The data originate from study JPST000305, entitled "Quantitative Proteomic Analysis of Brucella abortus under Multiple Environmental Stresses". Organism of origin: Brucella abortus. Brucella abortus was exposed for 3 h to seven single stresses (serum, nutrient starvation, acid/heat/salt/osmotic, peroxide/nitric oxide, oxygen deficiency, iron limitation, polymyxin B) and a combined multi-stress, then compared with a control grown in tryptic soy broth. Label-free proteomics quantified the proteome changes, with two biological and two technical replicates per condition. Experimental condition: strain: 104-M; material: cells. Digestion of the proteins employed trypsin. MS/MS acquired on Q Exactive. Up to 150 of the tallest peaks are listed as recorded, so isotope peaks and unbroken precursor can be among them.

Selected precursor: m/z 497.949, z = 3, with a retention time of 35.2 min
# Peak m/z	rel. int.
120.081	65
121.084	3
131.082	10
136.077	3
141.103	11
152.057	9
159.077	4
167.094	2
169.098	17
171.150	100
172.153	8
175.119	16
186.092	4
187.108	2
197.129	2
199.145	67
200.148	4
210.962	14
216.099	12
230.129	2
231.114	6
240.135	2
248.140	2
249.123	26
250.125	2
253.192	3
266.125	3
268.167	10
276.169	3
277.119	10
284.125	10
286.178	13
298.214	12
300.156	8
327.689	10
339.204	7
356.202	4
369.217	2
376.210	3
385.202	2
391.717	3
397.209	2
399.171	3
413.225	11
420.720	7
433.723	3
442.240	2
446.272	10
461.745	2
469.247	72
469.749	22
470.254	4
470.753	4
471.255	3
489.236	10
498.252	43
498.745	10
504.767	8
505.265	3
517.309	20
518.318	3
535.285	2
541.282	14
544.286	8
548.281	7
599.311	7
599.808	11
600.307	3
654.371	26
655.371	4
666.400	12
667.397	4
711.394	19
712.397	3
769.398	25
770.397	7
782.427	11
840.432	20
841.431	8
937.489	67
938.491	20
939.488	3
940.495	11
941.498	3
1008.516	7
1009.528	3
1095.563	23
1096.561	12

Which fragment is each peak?
y1+ at 175.119; y2+ at 276.169; y3+ at 413.225; y4+ at 541.282; y5+ at 654.371; y5++ at 327.689; y6+ at 769.398; y6++ at 385.202; y7+ at 840.432; y7++ at 420.720; y8+ at 937.489; y8++ at 469.247; y9+ at 1008.516; y9++ at 504.767; y10+ at 1095.563; y10++ at 548.281; b2+ at 199.145; b3+ at 298.214; a2+ at 171.150; SA-CO internal at 131.082; AP-CO internal at 141.103; SA internal at 159.077; AP internal at 169.098; VS internal at 187.108; APA internal at 240.135; QH internal at 266.125; VVS-H2O internal at 268.167; PAD internal at 284.125; VVS internal at 286.178; ADI internal at 300.156; PADI internal at 397.209; a2+ 13C at 172.153; b2+ 13C at 200.148; y8++ 13C at 469.749; y8++ 13C2 at 470.254; y9++ 13C at 505.265; y5+ 13C at 655.371; y6+ 13C at 770.397; y7+ 13C at 841.431; y8+ 13C at 938.491; y8+ 13C2 at 939.488; y9+ 13C at 1009.528; y10+ 13C at 1096.561

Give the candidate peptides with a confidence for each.
1. VVVVSAPADIQHTR [very strong, 99%]